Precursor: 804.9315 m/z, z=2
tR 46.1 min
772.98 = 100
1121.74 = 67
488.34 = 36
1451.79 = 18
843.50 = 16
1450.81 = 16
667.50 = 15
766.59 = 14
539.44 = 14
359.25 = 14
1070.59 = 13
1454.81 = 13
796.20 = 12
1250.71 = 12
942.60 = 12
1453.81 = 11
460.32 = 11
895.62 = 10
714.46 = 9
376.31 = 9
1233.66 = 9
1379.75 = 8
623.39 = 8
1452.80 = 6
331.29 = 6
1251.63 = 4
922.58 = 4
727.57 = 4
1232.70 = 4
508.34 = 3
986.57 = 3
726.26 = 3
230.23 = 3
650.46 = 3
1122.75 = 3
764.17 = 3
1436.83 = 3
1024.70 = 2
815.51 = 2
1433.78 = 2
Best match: [+229.1629]-EEPEEVQYK[+229.1629] [high]
Elemental formula: C66[13C]8H115N13[15N]2O24 | Mass error: +2.2 ppm | Cleavages seen: 8 of 8 | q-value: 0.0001 | Organism: Homo sapiens | Observed mass: 1607.848 Da
Peak labels: 331.29 = a1, 359.25 = b1, 376.31 = y1, 460.32 = a2, 488.34 = b2, 539.44 = y2, 650.46 = y3-NH3, 667.50 = y3, 714.46 = b4, 766.59 = y4, 796.20 = p-H2O 2+, 815.51 = a5, 843.50 = b5, 895.62 = y5, 942.60 = b6, 1024.70 = y6, 1070.59 = b7, 1121.74 = y7, 1122.75 = y7 isotope, 1232.70 = y8-H2O, 1233.66 = b8, 1250.71 = y8, 1251.63 = y8 isotope

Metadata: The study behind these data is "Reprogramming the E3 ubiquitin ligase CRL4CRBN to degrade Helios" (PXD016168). Taxonomy: Homo sapiens. The sample: run type: fraction series; strain: Jurkat; material: cells; health: T-cell acute lymphoblastic leukemia cell line; time: 4 hours; tmt channels: vehicle (DMSO) x3, ALV1 1 µM, ALV2 1 µM; fraction: 21. Proteins were proteolysed with trypsin. The measurements used Orbitrap Fusion Lumos as the mass spectrometer and CID for fragmentation. Fragment m/z values are accurate only to about 0.5.